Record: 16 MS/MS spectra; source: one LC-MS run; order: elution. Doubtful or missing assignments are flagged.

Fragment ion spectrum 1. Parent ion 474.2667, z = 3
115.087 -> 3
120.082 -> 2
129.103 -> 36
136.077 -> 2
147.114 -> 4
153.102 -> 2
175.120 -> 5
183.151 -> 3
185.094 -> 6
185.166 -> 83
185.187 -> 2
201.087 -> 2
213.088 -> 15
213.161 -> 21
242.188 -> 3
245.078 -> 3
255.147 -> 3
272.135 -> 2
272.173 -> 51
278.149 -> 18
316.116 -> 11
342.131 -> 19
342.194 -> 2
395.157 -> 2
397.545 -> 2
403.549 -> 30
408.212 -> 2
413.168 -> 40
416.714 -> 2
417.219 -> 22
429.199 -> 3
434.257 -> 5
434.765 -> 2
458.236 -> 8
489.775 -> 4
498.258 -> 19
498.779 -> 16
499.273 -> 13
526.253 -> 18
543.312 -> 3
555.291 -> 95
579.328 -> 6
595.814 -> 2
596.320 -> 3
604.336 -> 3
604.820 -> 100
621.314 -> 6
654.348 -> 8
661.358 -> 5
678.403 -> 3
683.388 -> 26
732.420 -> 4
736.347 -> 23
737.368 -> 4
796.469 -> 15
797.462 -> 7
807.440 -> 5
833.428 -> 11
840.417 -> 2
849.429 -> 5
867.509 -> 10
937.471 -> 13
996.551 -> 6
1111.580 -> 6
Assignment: VLSD(-h2o)EVLKPGEPR
Conf.: 35%
Other contenders: VLS(-h2o)DEVLKPGEPR (35%); VLSDE(-h2o)VLKPGEPR (20%)
Matched peaks for the first candidate:
| m/z | ion |
|---|---|
| 175.120 | y1 |
| 185.166 | a2 |
| 213.161 | b2 |
| 242.188 | internal LK |
| 255.147 | y2-NH3 |
| 272.173 | y2 |
| 278.149 | y5 2+ |
| 342.194 | y6 2+ |
| 403.549 | y11 3+ |
| 413.168 | internal SD(-h2o)EV |
| 458.236 | y4 |
| 498.258 | a5 |
| 526.253 | b5 |
| 555.291 | y5 |
| 595.814 | y11-H2O 2+ |
| 596.320 | y11-H2O 2+ M+1 |
| 604.820 | y11 2+ |
| 661.358 | y12 2+ |
| 683.388 | y6 |
| 796.469 | y7 |

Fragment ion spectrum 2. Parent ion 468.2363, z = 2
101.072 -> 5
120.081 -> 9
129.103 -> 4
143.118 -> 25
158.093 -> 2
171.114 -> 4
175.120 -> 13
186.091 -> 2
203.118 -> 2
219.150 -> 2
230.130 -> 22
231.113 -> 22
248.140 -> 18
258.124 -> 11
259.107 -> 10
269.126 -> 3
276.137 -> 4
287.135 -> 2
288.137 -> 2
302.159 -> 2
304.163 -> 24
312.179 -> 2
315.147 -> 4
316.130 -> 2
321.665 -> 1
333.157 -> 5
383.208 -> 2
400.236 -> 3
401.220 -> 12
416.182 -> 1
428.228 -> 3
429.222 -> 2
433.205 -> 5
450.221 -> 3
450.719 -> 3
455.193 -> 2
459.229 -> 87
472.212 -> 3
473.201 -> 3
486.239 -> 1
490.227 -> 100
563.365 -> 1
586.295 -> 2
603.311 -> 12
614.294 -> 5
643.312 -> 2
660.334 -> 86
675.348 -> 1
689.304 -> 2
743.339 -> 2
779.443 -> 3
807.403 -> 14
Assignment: QFGIGEER
Conf.: 99%
PTMs: none
Molecular formula: C40H62N12O14
Mass error: +7.7 ppm
Residues whose order the peaks leave open: none
Matched peaks:
| m/z | ion |
|---|---|
| 101.072 | a1 |
| 120.081 | F immonium |
| 143.118 | internal GI-CO |
| 158.093 | y1-NH3 |
| 171.114 | internal GI |
| 175.120 | y1 |
| 248.140 | a2 |
| 258.124 | b2-H2O |
| 259.107 | b2-NH3 |
| 276.137 | b2 |
| 287.135 | y2-NH3 |
| 302.159 | y5 2+ |
| 304.163 | y2 |
| 315.147 | b3-H2O |
| 316.130 | b3-NH3 |
| 321.665 | y6-H2O 2+ |
| 333.157 | b3 |
| 416.182 | y3-NH3 |
| 428.228 | b4-H2O |
| 433.205 | y3 |
| 459.229 | p-H2O 2+ |
| 472.212 | y4-H2O |
| 473.201 | y4-NH3 |
| 486.239 | b5-NH3 |
| 490.227 | y4 |
| 603.311 | y5 |
| 614.294 | b6-H2O |
| 643.312 | y6-NH3 |
| 660.334 | y6 |
| 743.339 | b7-H2O |
| 807.403 | y7 |

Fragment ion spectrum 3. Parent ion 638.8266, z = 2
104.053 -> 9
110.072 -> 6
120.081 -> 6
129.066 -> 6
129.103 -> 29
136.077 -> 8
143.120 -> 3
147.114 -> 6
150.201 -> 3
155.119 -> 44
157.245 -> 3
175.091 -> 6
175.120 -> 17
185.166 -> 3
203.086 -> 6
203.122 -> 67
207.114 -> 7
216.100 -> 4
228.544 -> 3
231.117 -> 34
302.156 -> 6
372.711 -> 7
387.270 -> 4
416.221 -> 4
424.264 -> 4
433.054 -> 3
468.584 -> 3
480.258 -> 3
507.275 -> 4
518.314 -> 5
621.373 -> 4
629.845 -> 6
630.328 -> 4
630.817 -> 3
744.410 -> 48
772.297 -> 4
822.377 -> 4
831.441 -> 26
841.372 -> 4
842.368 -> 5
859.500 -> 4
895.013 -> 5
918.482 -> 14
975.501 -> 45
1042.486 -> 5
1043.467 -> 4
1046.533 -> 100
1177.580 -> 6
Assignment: VMAGSSPEMLVR
Conf.: 99%
PTMs: none
Molecular formula: C53H93N15O17S2
Mass error: +5.6 ppm
Residues whose order the peaks leave open: P7-E8, L10-V11
Matched peaks:
| m/z | ion |
|---|---|
| 104.053 | M immonium |
| 129.066 | internal AG |
| 175.091 | internal MA-CO |
| 175.120 | y1 |
| 203.086 | internal MA |
| 203.122 | a2 |
| 216.100 | internal AGS |
| 231.117 | b2 |
| 302.156 | b3 |
| 372.711 | y6 2+ |
| 387.270 | y3 |
| 416.221 | y7 2+ |
| 518.314 | y4 |
| 630.328 | y5-NH3 |
| 744.410 | y6 |
| 831.441 | y7 |
| 918.482 | y8 |
| 975.501 | y9 |
| 1046.533 | y10 |
| 1177.580 | y11 |

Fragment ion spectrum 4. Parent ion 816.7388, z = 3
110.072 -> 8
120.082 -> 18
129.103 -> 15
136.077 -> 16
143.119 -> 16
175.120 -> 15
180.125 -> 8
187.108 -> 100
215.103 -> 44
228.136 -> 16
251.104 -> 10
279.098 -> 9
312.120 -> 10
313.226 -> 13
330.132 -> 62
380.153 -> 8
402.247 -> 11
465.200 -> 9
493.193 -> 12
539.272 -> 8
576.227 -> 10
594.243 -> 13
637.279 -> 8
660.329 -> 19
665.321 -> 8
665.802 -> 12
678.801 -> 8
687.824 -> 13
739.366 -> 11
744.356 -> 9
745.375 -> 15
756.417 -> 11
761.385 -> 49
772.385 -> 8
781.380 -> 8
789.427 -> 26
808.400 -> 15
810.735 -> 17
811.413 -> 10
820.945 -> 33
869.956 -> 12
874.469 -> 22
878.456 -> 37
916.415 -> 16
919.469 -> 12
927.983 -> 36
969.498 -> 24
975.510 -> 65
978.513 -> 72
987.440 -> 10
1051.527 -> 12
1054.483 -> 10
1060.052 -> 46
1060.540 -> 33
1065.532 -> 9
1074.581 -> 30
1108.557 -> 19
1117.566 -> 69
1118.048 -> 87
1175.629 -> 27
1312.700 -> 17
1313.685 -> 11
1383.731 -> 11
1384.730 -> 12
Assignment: not identified

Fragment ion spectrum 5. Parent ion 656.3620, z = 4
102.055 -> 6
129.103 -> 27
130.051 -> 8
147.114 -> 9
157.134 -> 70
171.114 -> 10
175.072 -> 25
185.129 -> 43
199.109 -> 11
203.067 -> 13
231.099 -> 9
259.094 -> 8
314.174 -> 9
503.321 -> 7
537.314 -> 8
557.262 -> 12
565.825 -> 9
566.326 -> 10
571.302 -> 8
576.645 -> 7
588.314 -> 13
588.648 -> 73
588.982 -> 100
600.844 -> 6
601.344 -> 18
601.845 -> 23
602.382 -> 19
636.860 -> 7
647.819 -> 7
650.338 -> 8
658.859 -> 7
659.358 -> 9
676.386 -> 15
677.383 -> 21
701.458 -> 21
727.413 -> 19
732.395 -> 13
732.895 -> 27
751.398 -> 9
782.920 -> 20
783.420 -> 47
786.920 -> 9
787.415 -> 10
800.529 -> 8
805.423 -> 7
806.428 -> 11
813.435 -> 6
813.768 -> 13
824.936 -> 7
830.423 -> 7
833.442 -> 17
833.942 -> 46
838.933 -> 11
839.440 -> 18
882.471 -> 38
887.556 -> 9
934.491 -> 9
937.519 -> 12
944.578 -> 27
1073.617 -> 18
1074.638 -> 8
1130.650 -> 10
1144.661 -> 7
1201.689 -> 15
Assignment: ALEEPLRQIAN(deam)NAGAEGSVVVEKVK
Conf.: 55%
Other contenders: ALEEPLRQIANN(deam)AGAEGSVVVEKVK (45%)
Matched peaks for the first candidate:
| m/z | ion |
|---|---|
| 102.055 | E immonium |
| 129.103 | y1-H2O |
| 147.114 | y1 |
| 157.134 | a2 |
| 185.129 | b2 |
| 314.174 | b3 |
| 503.321 | y4 |
| 537.314 | y10 2+ |
| 601.344 | y12 2+ |
| 601.845 | y12 2+ M+1 |
| 602.382 | y5 |
| 636.860 | y13 2+ |
| 701.458 | y6 |
| 727.413 | y21 3+ |
| 751.398 | y15 2+ |
| 786.920 | y16 2+ |
| 787.415 | y16 2+ M+1 |
| 800.529 | y7 |
| 813.435 | y23 3+ |
| 813.768 | y23 3+ M+1 |
| 887.556 | y8 |
| 937.519 | b8 |
| 944.578 | y9 |
| 1073.617 | y10 |
| 1144.661 | y11 |
| 1201.689 | y12 |

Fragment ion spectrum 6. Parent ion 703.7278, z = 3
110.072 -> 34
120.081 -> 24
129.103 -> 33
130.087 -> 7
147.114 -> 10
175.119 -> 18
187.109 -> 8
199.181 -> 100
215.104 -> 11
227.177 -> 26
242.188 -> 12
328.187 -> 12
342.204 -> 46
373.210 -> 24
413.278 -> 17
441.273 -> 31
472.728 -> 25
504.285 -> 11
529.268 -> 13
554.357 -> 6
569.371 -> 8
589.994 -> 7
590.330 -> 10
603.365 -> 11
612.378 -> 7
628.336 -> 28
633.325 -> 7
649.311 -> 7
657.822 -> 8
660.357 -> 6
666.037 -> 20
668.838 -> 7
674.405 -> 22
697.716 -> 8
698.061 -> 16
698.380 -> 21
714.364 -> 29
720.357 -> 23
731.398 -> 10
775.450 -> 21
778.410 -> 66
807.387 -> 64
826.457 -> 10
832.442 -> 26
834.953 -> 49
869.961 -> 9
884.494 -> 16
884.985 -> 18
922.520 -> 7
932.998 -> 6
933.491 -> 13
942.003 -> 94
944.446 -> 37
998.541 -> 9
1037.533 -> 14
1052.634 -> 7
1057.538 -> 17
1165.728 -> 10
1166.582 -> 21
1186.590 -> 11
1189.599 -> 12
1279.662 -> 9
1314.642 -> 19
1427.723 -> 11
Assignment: not identified

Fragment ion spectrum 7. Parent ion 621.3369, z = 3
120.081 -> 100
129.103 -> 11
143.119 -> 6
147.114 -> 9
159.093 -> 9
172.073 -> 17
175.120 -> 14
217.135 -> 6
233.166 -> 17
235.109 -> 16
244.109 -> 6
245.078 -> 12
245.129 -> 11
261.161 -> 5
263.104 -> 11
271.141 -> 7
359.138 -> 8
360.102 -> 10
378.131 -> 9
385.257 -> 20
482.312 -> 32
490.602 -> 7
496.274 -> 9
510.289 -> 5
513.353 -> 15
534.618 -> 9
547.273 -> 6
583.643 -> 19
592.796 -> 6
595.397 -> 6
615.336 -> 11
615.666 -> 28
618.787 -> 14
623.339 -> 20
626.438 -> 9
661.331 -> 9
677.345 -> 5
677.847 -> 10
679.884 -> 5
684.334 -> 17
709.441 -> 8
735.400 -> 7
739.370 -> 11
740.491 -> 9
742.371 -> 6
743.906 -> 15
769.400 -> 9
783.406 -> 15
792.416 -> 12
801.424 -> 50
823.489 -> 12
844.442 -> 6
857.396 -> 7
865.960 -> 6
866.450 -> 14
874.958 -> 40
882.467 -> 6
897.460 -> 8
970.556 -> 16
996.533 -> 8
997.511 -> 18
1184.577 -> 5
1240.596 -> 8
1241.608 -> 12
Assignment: IFDQIPEGALNIKPIR with a calcium ion in place of two protons (+37.947 Da) (unlocalised)
Conf.: 90%
Matched peaks:
| m/z | ion |
|---|---|
| 120.081 | F immonium |
| 175.120 | y1 |
| 233.166 | a2 |
| 235.109 | internal FD-CO |
| 261.161 | b2 |
| 263.104 | internal FD |
| 385.257 | y3 |
| 496.274 | y13 3+ |
| 513.353 | y4 |
| 534.618 | y14 3+ |
| 583.643 | y15 3+ |
| 615.336 | p-H2O 3+ |
| 615.666 | p-NH3 3+ |
| 623.339 | y11 2+ |
| 626.438 | y5 |
| 679.884 | y12 2+ |
| 735.400 | y13-NH3 2+ |
| 739.370 | b13 2+ |
| 743.906 | y13 2+ |
| 792.416 | y14-H2O 2+ |
| 801.424 | y14 2+ |
| 844.442 | b15 2+ |
| 865.960 | y15-H2O 2+ |
| 866.450 | y15-NH3 2+ |
| 874.958 | y15 2+ |

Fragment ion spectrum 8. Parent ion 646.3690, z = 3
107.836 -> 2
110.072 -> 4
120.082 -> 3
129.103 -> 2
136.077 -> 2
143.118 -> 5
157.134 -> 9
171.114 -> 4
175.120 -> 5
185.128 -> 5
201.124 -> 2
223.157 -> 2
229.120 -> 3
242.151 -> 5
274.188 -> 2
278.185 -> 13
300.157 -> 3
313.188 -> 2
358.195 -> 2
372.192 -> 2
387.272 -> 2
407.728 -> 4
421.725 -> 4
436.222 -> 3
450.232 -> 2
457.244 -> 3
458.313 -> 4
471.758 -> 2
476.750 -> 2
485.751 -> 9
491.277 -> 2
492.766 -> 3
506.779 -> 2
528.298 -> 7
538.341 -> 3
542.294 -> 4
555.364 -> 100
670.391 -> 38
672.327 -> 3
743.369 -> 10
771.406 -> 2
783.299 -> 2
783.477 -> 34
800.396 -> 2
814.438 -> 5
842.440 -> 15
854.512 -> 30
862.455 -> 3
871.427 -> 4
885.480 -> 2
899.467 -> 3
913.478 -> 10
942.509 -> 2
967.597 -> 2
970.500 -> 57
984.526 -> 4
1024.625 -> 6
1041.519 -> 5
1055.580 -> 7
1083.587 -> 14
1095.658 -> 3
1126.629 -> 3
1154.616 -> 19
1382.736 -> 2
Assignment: IKEALRAE(me)VAADPELAAR
Conf.: 15%
Other contenders: IKE(me)ALRAEVAADPELAAR (10%); IKEALR(me)AEVAADPELAAR (10%); IK(me)EALRAEVAADPELAAR (5%)
Matched peaks for the first candidate:
| m/z | ion |
|---|---|
| 175.120 | y1 |
| 421.725 | y8 2+ |
| 457.244 | y9 2+ |
| 506.779 | y10 2+ |
| 542.294 | y5-NH3 |
| 771.406 | y7 |
| 842.440 | y8 |
| 913.478 | y9 |
| 1024.625 | b9 |
| 1095.658 | b10 |
| 1382.736 | y13 |

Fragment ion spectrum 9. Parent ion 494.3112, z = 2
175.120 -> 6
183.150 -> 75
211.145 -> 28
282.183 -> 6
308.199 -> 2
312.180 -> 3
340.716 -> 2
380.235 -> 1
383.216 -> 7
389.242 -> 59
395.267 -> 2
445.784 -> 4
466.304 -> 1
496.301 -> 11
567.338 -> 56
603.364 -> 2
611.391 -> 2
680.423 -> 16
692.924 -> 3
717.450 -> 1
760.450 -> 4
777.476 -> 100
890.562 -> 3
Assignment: PLPIALAHR
Conf.: 99%
PTMs: none
Molecular formula: C46H78N14O10
Mass error: +5.4 ppm
Residues whose order the peaks leave open: none
Matched peaks:
| m/z | ion |
|---|---|
| 175.120 | y1 |
| 183.150 | a2 |
| 211.145 | b2 |
| 282.183 | internal PIA |
| 308.199 | b3 |
| 312.180 | y2 |
| 340.716 | y6 2+ |
| 383.216 | y3 |
| 389.242 | y7 2+ |
| 395.267 | internal LPIA |
| 445.784 | y8 2+ |
| 466.304 | internal PIALA |
| 496.301 | y4 |
| 567.338 | y5 |
| 603.364 | internal PIALAH |
| 680.423 | y6 |
| 760.450 | y7-NH3 |
| 777.476 | y7 |
| 890.562 | y8 |

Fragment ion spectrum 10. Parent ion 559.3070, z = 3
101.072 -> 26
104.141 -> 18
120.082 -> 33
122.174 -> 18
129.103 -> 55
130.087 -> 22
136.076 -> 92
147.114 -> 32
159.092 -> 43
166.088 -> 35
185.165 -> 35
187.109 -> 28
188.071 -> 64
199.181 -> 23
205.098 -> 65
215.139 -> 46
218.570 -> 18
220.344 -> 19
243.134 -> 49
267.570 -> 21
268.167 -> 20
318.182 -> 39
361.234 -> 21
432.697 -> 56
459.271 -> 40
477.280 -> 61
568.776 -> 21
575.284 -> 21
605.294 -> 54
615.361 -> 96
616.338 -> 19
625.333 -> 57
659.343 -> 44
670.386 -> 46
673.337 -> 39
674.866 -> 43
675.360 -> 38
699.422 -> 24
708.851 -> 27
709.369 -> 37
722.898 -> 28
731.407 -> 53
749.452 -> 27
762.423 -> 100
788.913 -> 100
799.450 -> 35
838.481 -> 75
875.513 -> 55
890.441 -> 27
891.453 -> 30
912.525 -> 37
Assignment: VDLVLGNDITAPVAIK + a calcium ion in place of two protons (+37.947 Da) (site open)
Conf.: 40%
Matched peaks:
| m/z | ion |
|---|---|
| 129.103 | y1-H2O |
| 130.087 | y1-NH3 |
| 147.114 | y1 |
| 187.109 | a2 |
| 625.333 | y12 2+ |
| 674.866 | y13 2+ |
| 722.898 | y14-NH3 2+ |
| 731.407 | y14 2+ |
| 788.913 | y15 2+ |

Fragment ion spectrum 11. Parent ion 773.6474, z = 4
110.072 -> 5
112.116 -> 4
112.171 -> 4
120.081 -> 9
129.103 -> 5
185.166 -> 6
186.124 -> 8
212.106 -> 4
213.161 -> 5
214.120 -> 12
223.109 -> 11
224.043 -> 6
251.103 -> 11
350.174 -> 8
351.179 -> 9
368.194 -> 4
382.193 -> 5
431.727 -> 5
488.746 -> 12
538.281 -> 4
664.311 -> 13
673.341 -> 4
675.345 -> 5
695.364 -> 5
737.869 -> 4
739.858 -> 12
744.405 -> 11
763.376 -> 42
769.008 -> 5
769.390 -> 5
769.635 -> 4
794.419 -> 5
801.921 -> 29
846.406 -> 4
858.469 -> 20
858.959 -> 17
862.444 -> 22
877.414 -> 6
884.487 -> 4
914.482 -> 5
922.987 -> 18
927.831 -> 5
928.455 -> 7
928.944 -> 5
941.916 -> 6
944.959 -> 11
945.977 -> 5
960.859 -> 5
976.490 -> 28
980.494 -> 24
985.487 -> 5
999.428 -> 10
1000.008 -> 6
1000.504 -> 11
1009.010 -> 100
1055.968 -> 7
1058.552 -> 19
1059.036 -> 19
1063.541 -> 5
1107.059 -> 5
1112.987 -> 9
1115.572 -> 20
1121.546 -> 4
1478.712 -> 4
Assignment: VNHPSEVVNVGDEVD(me)VMVLRVDRENEK
Conf.: 15%
Other contenders: VNHPSEVVNVGDE(me)VDVMVLRVDRENEK (15%)
Matched peaks for the first candidate:
| m/z | ion |
|---|---|
| 110.072 | H immonium |
| 129.103 | y1-H2O |
| 185.166 | internal VL-CO |
| 186.124 | a2 |
| 213.161 | internal VL |
| 214.120 | b2 |
| 351.179 | b3 |
| 382.193 | b7 2+ |
| 431.727 | b8 2+ |
| 488.746 | b9 2+ |
| 538.281 | b10 2+ |
| 664.311 | b6 |
| 675.345 | y5 |
| 744.405 | y12 2+ |
| 763.376 | b7 |
| 769.390 | p-NH3 4+ |
| 769.635 | p-NH3 4+ M+1 |
| 858.469 | y14 2+ |
| 862.444 | b8 |
| 914.482 | y24 3+ |
| 922.987 | y15 2+ |
| 976.490 | b9 |
| 980.494 | y16 2+ |
| 1000.008 | y17-H2O 2+ |
| 1000.504 | y17-NH3 2+ |
| 1009.010 | y17 2+ |
| 1058.552 | y18 2+ |
| 1107.059 | y19-NH3 2+ |
| 1115.572 | y19 2+ |

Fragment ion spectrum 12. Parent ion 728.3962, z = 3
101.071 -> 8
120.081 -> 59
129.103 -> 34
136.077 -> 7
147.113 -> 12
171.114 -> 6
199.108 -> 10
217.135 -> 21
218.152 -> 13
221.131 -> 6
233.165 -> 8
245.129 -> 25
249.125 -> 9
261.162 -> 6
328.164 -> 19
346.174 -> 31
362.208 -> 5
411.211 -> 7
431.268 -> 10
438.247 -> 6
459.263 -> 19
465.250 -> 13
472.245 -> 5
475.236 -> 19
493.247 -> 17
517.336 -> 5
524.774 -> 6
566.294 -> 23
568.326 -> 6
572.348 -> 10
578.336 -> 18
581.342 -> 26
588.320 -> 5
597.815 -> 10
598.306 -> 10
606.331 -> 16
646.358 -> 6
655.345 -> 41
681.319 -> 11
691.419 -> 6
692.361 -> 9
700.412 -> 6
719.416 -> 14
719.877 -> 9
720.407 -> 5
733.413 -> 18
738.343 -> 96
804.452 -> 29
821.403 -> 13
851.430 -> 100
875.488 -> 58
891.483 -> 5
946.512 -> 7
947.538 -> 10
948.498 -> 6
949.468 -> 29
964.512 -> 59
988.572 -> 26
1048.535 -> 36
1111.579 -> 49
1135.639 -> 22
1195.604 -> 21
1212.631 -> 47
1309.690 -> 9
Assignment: KYGE(me)SLEQVFIAASELKEK
Conf.: 75%
Other contenders: KYGESLE(me)QVFIAASELKEK (10%)
Matched peaks for the first candidate:
| m/z | ion |
|---|---|
| 101.071 | Q immonium |
| 120.081 | F immonium |
| 129.103 | y1-H2O |
| 136.077 | Y immonium |
| 147.113 | y1 |
| 411.211 | b7 2+ |
| 431.268 | internal VFIA |
| 438.247 | y8 2+ |
| 475.236 | b8 2+ |
| 517.336 | y4 |
| 524.774 | b9 2+ |
| 568.326 | y10 2+ |
| 598.306 | b10 2+ |
| 692.361 | b6 |
| 733.413 | y6 |
| 804.452 | y7 |
| 821.403 | b7 |
| 875.488 | y8 |
| 946.512 | y17 2+ |
| 949.468 | b8 |
| 988.572 | y9 |
| 1048.535 | b9 |
| 1135.639 | y10 |
| 1195.604 | b10 |

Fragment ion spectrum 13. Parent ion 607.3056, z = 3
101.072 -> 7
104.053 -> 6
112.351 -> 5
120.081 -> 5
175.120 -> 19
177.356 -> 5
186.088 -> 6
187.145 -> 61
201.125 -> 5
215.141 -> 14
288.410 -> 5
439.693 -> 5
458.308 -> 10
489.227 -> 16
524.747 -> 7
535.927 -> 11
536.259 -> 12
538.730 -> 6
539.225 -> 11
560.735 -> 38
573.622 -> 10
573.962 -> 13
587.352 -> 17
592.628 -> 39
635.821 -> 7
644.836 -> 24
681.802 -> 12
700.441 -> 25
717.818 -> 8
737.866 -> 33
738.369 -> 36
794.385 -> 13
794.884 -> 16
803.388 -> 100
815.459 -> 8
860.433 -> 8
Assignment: TLMGEPAPAVDLEALVR with a calcium ion in place of two protons (+37.947 Da); the site is not settled
Conf.: 40%
Matched peaks:
| m/z | ion |
|---|---|
| 104.053 | M immonium |
| 175.120 | y1 |
| 187.145 | a2 |
| 215.141 | b2 |
| 458.308 | y4 |
| 535.927 | y15 3+ |
| 536.259 | y15 3+ M+1 |
| 573.622 | y16 3+ |
| 573.962 | y16 3+ M+1 |
| 587.352 | y5 |
| 635.821 | y12-H2O 2+ |
| 644.836 | y12 2+ |
| 700.441 | y6 |
| 737.866 | y14 2+ |
| 738.369 | y14 2+ M+1 |
| 794.385 | y15-H2O 2+ |
| 794.884 | y15-NH3 2+ |
| 803.388 | y15 2+ |

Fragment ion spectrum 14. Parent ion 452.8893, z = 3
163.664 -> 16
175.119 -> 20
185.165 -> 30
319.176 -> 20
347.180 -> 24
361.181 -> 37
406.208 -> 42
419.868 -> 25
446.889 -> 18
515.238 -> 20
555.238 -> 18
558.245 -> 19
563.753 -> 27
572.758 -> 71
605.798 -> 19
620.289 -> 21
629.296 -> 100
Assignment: VLDLLEMVSGSR + a calcium ion in place of two protons (+37.947 Da) (site open)
Conf.: 90%
Matched peaks:
| m/z | ion |
|---|---|
| 175.119 | y1 |
| 185.165 | a2 |
| 319.176 | y3 |
| 406.208 | y4 |
| 419.868 | y11 3+ |
| 446.889 | p-H2O 3+ |
| 515.238 | y9 2+ |
| 563.753 | y10-H2O 2+ |
| 572.758 | y10 2+ |
| 620.289 | y11-H2O 2+ |
| 629.296 | y11 2+ |

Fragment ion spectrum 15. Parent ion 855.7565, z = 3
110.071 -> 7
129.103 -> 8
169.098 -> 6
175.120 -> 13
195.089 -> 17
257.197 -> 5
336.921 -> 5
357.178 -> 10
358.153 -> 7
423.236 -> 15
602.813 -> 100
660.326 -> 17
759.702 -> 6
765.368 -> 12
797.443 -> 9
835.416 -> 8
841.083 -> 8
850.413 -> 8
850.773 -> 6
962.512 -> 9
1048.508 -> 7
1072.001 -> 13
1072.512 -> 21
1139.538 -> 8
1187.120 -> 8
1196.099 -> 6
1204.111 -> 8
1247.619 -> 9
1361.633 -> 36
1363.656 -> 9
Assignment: TGIPFTEHLIDDYRLAYDTFR + a sodium ion in place of a proton (+21.982 Da) (site open)
Conf.: 40%
Matched peaks:
| m/z | ion |
|---|---|
| 110.071 | H immonium |
| 175.120 | y1 |
| 423.236 | y3 |
| 602.813 | y9 2+ |
| 660.326 | y10 2+ |
| 765.368 | y12-H2O 2+ |
| 1072.001 | b18 2+ |
| 1204.111 | y19 2+ |
| 1361.633 | b12 |

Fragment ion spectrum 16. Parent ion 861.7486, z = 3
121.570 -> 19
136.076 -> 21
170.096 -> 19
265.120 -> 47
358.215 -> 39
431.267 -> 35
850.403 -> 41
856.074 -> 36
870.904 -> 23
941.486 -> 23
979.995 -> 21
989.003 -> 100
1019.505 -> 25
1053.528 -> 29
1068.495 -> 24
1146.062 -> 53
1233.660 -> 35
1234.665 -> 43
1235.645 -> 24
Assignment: no confident match

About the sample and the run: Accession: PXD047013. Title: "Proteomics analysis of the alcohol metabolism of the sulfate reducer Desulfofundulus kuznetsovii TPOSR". Organism(s): Desulfofundulus sp. TPOSR. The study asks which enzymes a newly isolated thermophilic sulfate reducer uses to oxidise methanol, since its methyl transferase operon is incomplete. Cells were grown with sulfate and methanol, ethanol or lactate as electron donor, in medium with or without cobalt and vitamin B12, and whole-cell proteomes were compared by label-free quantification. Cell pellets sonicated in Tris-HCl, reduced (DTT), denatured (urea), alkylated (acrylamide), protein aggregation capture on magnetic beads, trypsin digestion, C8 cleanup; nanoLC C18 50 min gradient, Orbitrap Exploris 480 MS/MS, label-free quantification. Sample conditions: strain: TPOSR (DSM 110707); genome: GCF_011393055.1; material: cells; treatment: lactate (20 mM) as electron donor; time: mid-exponential phase. Digestion was done with trypsin. Tandem mass spectra were obtained on Orbitrap Exploris 480 by means of HCD fragmentation.